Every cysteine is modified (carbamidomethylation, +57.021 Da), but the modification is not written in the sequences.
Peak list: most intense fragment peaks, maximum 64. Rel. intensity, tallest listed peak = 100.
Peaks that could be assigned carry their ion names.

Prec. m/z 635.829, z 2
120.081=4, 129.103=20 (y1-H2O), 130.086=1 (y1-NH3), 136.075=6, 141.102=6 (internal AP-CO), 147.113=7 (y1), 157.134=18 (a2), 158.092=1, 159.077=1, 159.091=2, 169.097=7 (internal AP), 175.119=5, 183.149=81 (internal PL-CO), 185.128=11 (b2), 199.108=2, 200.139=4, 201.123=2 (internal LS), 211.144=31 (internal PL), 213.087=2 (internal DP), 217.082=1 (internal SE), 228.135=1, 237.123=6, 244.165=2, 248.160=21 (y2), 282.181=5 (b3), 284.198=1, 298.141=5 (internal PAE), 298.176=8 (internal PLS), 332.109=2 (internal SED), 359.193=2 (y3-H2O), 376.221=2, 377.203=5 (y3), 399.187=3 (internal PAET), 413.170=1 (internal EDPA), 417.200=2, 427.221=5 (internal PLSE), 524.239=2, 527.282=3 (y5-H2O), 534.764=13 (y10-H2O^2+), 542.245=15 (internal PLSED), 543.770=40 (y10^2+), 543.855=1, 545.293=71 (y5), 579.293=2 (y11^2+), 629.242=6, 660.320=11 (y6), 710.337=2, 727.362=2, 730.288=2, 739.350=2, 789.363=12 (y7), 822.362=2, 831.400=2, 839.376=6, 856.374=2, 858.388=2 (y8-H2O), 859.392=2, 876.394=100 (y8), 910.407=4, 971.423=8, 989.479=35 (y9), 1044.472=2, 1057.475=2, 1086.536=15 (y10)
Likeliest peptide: LAPLSEDPAETK (confidence 99%)
Modified residues: none | Molecular formula: C55H91N13O21 | Calculated monoisotopic mass: 1269.6452 Da | Explained intensity: 87% | Neutral mass: 1269.643 Da

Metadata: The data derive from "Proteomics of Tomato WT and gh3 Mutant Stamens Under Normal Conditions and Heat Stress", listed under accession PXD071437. Derived from Solanum lycopersicum. Conditions of this sample: strain: Micro-Tom; material: stamens from 10 mm floral buds. Enzymatic digestion was performed using trypsin. For these measurements the instrument was Q Exactive.